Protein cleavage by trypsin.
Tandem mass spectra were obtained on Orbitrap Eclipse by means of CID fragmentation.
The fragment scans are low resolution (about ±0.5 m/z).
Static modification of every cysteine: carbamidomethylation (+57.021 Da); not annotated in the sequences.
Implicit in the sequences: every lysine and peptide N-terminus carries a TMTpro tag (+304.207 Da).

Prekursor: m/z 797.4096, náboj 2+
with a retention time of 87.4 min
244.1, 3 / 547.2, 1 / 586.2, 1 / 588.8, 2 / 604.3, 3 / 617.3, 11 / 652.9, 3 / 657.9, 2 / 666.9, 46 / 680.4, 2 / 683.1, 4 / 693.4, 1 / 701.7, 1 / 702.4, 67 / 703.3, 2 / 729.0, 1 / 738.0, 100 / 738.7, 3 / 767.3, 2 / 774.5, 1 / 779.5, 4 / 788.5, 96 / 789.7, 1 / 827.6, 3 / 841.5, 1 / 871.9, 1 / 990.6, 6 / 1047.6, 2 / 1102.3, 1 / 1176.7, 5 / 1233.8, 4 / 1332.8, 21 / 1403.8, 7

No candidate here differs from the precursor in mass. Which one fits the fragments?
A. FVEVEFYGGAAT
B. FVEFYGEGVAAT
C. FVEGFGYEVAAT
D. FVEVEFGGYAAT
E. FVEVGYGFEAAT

Answer: B
Tally of matched b and y ions: 4 for A, 11 for B, 5 for C, 4 for D and 4 for E.

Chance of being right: 0.99
Peaks accounted for: precursor-H2O++ 788.5; b9+ 1332.8; b8++ 617.3; b10+ 1403.8; b5+ 990.6; b7+ 1176.7; b8+ 1233.8; b4+ 827.6; y7+ 604.3; y3-H2O+ 244.1; b3+ 680.4; b6+ 1047.6